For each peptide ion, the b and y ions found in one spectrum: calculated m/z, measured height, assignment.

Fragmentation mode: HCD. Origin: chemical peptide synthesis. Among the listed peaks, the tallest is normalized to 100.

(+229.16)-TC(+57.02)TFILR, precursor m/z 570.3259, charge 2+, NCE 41
175.12, 100 [y(1)]; 288.20, 11 [y(2)]; 331.22, 10 [b(1)];
401.29, 5 [y(3)]; 491.25, 20 [b(2)]; 548.36, 4 [y(4)];
592.30, 70 [b(3)]; 649.40, 9 [y(5)]; 739.36, 82 [b(4)];
809.43, 14 [y(6)]; 852.45, 24 [b(5)]

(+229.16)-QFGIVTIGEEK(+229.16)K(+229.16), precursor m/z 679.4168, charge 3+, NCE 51
120.08, 16 [F immonium]; 358.23, 86 [b(1)]; 367.27, 1 [y(2)^2+];
376.28, 28 [y(1)]; 431.79, 1 [y(3)^2+]; 505.30, 34 [b(2)];
562.32, 100 [b(3)]; 675.40, 41 [b(4)]; 733.53, 4 [y(2)];
774.47, 14 [b(5)]; 862.58, 2 [y(3)]; 875.52, 5 [b(6)];
1048.64, 4 [y(5)]; 1161.72, 1 [y(6)]

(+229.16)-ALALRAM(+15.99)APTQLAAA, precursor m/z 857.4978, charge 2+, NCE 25
161.09, 2 [y(2)]; 301.21, 4 [b(1)]; 345.21, 1 [y(4)];
414.29, 4 [b(2)]; 485.33, 3 [b(3)]; 522.32, 2 [b(8)^2+];
598.41, 2 [b(4)]; 621.37, 1 [b(10)^2+]; 671.37, 6 [y(7)];
685.39, 20 [b(11)^2+]; 741.94, 54 [b(12)^2+]; 754.51, 2 [b(5)];
777.46, 100 [b(13)^2+]; 812.97, 88 [b(14)^2+]; 972.59, 3 [b(7)];
1043.62, 5 [b(8)]; 1241.72, 1 [b(10)]; 1300.70, 2 [y(13)];
1369.78, 1 [b(11)]; 1413.79, 2 [y(14)]

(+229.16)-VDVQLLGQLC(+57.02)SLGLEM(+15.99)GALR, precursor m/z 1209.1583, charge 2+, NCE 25
175.12, 29 [y(1)]; 329.24, 29 [b(1)]; 416.26, 9 [y(4)];
444.27, 82 [b(2)]; 543.33, 31 [b(3)]; 563.30, 22 [y(5)];
671.39, 42 [b(4)]; 692.34, 12 [y(6)]; 784.48, 67 [b(5)];
862.45, 36 [y(8)]; 897.56, 100 [b(6)]; 954.58, 24 [b(7)];
1062.56, 23 [y(10)]; 1082.64, 27 [b(8)]; 1195.72, 39 [b(9)];
1222.59, 33 [y(11)]; 1335.68, 23 [y(12)]; 1355.76, 16 [b(10)];
1463.73, 12 [y(13)]; 1520.76, 43 [y(14)]; 1555.87, 16 [b(12)];
1633.84, 18 [y(15)]; 1855.02, 8 [b(15)]

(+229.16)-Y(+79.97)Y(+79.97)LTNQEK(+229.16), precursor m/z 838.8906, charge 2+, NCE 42
376.28, 100 [y(1)]; 473.20, 99 [b(1)]; 505.32, 40 [y(2)];
633.38, 25 [y(3)]; 716.23, 46 [b(2)]; 747.42, 29 [y(4)];
829.31, 17 [b(3)]; 848.47, 26 [y(5)]; 930.36, 4 [b(4)];
961.55, 11 [y(6)]; 1044.40, 13 [b(5)]; 1172.46, 8 [b(6)];
1204.58, 6 [y(7)]; 1301.51, 3 [b(7)]

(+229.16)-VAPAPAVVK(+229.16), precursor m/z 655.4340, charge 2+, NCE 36
329.24, 86 [b(1)]; 371.75, 15 [y(5)^2+]; 376.28, 44 [y(1)];
400.28, 100 [b(2)]; 475.34, 33 [y(2)]; 491.32, 4 [y(8)^2+];
497.33, 7 [b(3)]; 568.37, 32 [b(4)]; 574.41, 18 [y(3)];
645.45, 8 [y(4)]; 736.46, 12 [b(6)]; 742.50, 70 [y(5)];
813.54, 14 [y(6)]; 835.52, 16 [b(7)]; 910.59, 99 [y(7)];
934.59, 11 [b(8)]; 981.63, 48 [y(8)]

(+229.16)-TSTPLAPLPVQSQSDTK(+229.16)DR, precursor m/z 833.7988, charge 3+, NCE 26
175.12, 34 [y(1)]; 290.15, 2 [y(2)]; 324.21, 1 [y(3)^2+];
331.22, 16 [b(1)]; 374.73, 34 [y(4)^2+]; 418.25, 18 [b(2)];
432.24, 2 [y(5)^2+]; 475.76, 2 [y(6)^2+]; 519.30, 53 [b(3)];
539.79, 2 [y(7)^2+]; 583.30, 5 [y(8)^2+]; 616.35, 1 [b(4)];
647.33, 7 [y(9)^2+]; 696.87, 1 [y(10)^2+]; 729.43, 46 [b(5)];
745.39, 71 [y(11)^2+]; 748.45, 19 [y(4)]; 800.47, 100 [b(6)];
801.94, 5 [y(12)^2+]; 850.46, 37 [y(13)^2+]; 863.48, 3 [y(5)];
885.98, 12 [y(14)^2+]; 897.52, 6 [b(7)]; 942.52, 2 [y(15)^2+];
950.51, 10 [y(6)]; 991.05, 23 [y(16)^2+]; 1010.61, 34 [b(8)];
1041.57, 3 [y(17)^2+]; 1078.57, 6 [y(7)]; 1085.09, 4 [y(18)^2+];
1163.14, 13 [b(18)^2+]; 1165.60, 20 [y(8)]; 1206.73, 3 [b(10)];
1293.66, 13 [y(9)]; 1392.73, 6 [y(10)]; 1489.78, 38 [y(11)];
1602.86, 4 [y(12)]; 1699.92, 17 [y(13)]; 1751.94, 3 [b(15)];
1770.95, 2 [y(14)]